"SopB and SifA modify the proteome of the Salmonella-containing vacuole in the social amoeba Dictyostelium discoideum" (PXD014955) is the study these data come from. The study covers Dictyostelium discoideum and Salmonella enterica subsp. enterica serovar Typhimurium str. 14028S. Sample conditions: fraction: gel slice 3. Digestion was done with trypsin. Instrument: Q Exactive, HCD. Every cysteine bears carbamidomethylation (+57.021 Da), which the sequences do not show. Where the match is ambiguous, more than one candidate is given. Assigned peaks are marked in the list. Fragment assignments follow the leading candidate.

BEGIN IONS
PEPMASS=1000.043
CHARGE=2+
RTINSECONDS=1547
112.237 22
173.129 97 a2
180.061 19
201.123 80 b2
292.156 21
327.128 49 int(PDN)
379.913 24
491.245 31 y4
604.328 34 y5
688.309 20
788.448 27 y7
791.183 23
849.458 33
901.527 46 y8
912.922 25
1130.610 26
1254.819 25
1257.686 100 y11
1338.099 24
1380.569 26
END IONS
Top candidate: SITPDNIQDLLALLEQSK via the M+1 peak
P(correct): 0.90
Mods: none
Elemental formula: C87H148N22O31
Theoretical neutral mass: 1997.0681 Da
Intensity explained: 62%
Cleavages seen: 6 of 17
Protein match: Uncharacterized protein (DDB_G0267776, Q55G82)
Residues: 662-679
Species: Dictyostelium discoideum
Neutral mass: 1998.071 Da (M+1 peak)